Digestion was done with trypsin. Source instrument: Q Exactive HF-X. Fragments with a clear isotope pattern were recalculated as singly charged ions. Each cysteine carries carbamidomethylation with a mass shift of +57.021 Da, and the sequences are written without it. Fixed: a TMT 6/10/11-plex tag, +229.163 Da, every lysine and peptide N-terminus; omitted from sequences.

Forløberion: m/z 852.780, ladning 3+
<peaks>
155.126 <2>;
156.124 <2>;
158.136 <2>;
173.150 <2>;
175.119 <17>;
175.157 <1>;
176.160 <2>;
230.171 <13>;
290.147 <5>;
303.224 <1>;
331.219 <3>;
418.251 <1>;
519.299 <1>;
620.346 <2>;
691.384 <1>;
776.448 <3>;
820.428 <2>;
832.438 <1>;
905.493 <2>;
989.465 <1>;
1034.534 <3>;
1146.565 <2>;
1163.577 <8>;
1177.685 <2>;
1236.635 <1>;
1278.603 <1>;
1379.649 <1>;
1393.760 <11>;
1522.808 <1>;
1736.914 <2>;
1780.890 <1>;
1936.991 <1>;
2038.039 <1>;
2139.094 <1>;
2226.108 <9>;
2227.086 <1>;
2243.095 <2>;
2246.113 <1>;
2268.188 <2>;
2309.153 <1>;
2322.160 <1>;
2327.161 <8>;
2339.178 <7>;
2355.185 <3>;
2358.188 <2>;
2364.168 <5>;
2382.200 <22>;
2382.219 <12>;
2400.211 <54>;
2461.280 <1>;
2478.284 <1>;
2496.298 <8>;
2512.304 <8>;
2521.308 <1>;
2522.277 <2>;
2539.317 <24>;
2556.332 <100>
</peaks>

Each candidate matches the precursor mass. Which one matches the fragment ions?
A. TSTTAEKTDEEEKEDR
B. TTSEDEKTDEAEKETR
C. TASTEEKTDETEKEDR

The answer is TSTTAEKTDEEEKEDR, option A.

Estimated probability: 0.99
Marked peaks:
* 2556.332 = parent
* 175.119 = y1
* 230.171 = intact tag
* 2382.219 = b15
* 1393.760 = b9
* 2226.108 = y15
* 1163.577 = y7
* 290.147 = y2
* 331.219 = b1
* 1034.534 = y6
* 776.448 = y4
* 1736.914 = y10
* 1177.685 = b7
* 905.493 = y5
* 820.428 = b6
* 620.346 = b4
* 1936.991 = y12
* 418.251 = b2
* 303.224 = a1
* 1522.808 = b10
* 691.384 = b5
* 1780.890 = b12
* 2038.039 = y13
* 1278.603 = y8
* 519.299 = b3
* 2139.094 = y14
* 1379.649 = y9